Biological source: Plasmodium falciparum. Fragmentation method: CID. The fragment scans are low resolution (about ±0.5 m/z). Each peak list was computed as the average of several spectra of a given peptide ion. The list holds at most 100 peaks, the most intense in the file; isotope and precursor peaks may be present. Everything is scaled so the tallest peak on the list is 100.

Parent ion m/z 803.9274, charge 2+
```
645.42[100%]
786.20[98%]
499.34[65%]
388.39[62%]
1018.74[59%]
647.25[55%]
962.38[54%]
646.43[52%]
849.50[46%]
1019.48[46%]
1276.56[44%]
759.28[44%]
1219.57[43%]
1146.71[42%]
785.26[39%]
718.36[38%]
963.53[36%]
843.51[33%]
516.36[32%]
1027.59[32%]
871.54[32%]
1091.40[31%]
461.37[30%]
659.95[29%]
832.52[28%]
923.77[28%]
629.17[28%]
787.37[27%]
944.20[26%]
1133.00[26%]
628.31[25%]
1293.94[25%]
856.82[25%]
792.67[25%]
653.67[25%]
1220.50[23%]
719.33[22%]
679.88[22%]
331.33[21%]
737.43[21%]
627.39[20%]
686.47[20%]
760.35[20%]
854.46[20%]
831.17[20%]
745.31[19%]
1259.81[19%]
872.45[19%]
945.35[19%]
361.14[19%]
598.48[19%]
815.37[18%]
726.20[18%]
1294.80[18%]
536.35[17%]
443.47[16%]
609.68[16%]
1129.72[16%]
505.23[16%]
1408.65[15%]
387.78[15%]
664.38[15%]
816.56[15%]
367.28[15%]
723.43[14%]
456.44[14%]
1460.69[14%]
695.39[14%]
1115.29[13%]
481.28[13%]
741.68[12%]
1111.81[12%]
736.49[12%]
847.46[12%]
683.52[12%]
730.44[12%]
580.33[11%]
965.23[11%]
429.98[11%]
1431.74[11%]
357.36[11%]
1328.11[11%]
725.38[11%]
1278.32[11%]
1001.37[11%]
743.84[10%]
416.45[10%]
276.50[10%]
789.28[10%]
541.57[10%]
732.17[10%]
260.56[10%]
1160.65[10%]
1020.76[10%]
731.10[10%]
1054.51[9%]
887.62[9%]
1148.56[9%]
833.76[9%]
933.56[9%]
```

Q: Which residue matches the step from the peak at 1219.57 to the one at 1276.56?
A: The separation is 56.99, consistent with glycine (G) at residue mass 57.02.

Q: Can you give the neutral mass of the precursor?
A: Neutral mass = 2 × (m/z − 1.00728) = 1605.840 Da.

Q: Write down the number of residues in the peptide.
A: Number of residues: 14.

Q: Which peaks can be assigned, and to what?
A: 331.33 [y3] | 388.39 [y4] | 516.36 [y5] | 645.42 [y6] | 871.54 [y8] | 1018.74 [y9] | 1146.71 [y10] | 1293.94 [y11] | 461.37 [b4] | 736.49 [b6] | 849.50 [b7] | 962.38 [b8] | 1091.40 [b9] | 1219.57 [b10] | 1276.56 [b11] | 1460.69 [b13] | 627.39 [y6-H2O] | 628.31 [y6-NH3] | 718.36 [b6-H2O] | 832.52 [b7-NH3] | 646.43 [y6 13C] | 872.45 [y8 13C] | 963.53 [b8 13C] | 1220.50 [b10 13C] | 1294.80 [y11 13C]

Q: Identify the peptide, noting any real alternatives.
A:
#1 EALFQFILEQGPSK - almost certain

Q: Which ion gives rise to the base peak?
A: That peak, m/z 645.42, is y6: the last 6 residues (EQGPSK), charge 1+.

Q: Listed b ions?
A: b4, b6, b7, b8, b9, b10, b11 and b13.

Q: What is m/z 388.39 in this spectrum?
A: The signal at m/z 388.39 is annotated y4: the last 4 residues (GPSK), charge 1+.